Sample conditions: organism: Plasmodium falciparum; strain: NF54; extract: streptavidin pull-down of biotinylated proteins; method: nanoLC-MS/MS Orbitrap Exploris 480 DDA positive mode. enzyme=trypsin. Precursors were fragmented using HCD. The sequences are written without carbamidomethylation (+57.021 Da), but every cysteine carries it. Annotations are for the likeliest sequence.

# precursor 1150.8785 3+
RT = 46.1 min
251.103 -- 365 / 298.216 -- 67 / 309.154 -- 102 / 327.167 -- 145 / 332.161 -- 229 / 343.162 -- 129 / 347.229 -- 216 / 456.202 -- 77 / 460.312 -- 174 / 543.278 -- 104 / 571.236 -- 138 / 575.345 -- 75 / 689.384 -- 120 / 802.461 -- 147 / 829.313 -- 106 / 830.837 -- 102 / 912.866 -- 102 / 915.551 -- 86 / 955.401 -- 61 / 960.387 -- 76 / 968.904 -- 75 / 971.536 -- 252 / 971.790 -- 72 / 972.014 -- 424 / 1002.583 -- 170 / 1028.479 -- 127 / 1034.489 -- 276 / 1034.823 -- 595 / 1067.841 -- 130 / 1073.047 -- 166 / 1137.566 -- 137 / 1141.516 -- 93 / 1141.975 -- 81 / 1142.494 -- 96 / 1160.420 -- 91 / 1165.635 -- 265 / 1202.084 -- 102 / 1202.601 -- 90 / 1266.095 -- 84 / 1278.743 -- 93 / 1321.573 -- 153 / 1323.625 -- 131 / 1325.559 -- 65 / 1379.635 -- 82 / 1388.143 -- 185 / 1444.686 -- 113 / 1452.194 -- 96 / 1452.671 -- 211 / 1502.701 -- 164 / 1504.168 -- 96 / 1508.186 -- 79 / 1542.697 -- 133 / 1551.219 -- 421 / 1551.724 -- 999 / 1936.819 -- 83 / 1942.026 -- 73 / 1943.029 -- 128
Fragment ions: 347.229 -> y3 | 460.312 -> y4 | 575.345 -> y5 | 689.384 -> y6 | 802.461 -> y7 | 915.551 -> y8 | 1002.583 -> y9 | 1165.635 -> y10 | 1278.743 -> y11 | 1942.026 -> y16 | 1323.625 -> y22²⁺ | 1388.143 -> y23²⁺ | 1502.701 -> y25²⁺ | 1551.219 -> y26²⁺ | 1034.489 -> y26³⁺ | 251.103 -> b2 | 1379.635 -> y23-NH3²⁺ | 1542.697 -> y26-NH3²⁺ | 332.161 -> b3-H2O | 309.154 -> internal PTQ-H2O | 327.167 -> internal PTQ | 343.162 -> internal LND | 571.236 -> internal PTQED | 1034.823 -> y26³⁺+i | 1551.724 -> y26²⁺+i | 1943.029 -> y16+i
Best hit: YSVPTQEDEEESDTRENYIYSILNDIISK
Assignment confidence: secure
Lower-ranked matches: none
PTMs: none
Molecular formula: C149H228N36O58
Theoretical neutral mass: 3449.5998 Da
Error: +4.0 ppm
Intensity explained: 61%
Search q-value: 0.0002
Order not fixed by the main ion series: Y1-S2, T5-Q6, D8-D13, T14-Y18, I27-K29